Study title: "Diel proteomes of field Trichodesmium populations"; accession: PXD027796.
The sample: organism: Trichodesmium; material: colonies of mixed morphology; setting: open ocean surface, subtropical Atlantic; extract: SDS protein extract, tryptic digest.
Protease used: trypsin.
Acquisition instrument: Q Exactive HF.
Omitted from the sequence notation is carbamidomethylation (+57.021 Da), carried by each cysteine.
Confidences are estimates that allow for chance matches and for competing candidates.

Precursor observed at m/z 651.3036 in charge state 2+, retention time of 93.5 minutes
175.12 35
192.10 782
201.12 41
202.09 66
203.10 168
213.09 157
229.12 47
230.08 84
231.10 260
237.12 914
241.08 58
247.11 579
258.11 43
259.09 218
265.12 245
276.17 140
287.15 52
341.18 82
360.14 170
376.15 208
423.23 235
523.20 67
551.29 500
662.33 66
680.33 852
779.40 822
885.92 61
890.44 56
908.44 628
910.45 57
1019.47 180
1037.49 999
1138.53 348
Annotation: {"y2": 276.17, "y3": 423.23, "y4": 551.29, "y5": 680.33, "y6": 779.40, "y7": 908.44, "y8": 1037.49, "y9": 1138.53, "b2": 265.12, "b4": 523.20, "y5-H2O": 662.33, "y7-H2O": 890.44, "y8-H2O": 1019.47, "b2-H2O": 247.11, "b3-H2O": 376.15, "a2": 237.12, "int(EV-CO)": 201.12, "int(TE-CO)": 203.10, "int(TE-H2O)": 213.09, "int(EV)": 229.12, "int(TE)": 231.10, "int(EE-H2O)": 241.08, "int(EQ)": 258.11, "int(EE)": 259.09, "int(TEE)": 360.14}
Candidates, best first:
1. YTEEVEQFRT (prob. 0.99)
Mods: none
Chemical formula: C57H84N14O21
Calculated mass: 1300.5935 Da
Error: -0.7 ppm
Explained intensity: 87%
Bonds covered: 8 of 9
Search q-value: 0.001
Precursor neutral mass: 1300.593 Da
Termini: one end was not made by the enzyme
Residues the ladder does not order: R9-T10